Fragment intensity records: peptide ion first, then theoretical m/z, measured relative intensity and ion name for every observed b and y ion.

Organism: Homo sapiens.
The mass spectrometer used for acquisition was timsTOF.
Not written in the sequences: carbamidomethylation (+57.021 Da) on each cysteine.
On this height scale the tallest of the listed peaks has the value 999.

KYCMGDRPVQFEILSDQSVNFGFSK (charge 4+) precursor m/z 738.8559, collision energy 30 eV
[
381.213	601 = y3+
438.235	577 = y4+
456.197	877 = b7++
507.256	918 = y9++
585.303	634 = y5+
618.287	999 = b10++
691.821	341 = b11++
699.346	926 = y6+
756.342	674 = b12++
798.414	560 = y7+
812.884	926 = b13++
885.446	723 = y8+
912.942	715 = b15++
970.456	528 = b16++
1013.505	398 = y9+
1034.485	666 = b17++
1107.507	73 = b9+
1128.532	325 = y10+
]

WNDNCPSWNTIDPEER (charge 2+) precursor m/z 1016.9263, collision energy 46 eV
[
301.130	830 = b2+
416.156	382 = b3+
433.204	999 = y3+
530.199	764 = b4+
530.257	757 = y4+
645.284	507 = y5+
690.230	800 = b5+
758.368	478 = y6+
859.416	419 = y7+
973.458	918 = y8+
1060.394	242 = b8+
1246.570	375 = y10+
1343.623	287 = y11+
1503.653	132 = y12+
1617.696	323 = y13+
]

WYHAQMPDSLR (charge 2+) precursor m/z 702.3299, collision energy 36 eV
[
487.209	533 = b3+
587.315	511 = y5+
718.355	400 = y6+
846.414	999 = y7+
917.451	799 = y8+
]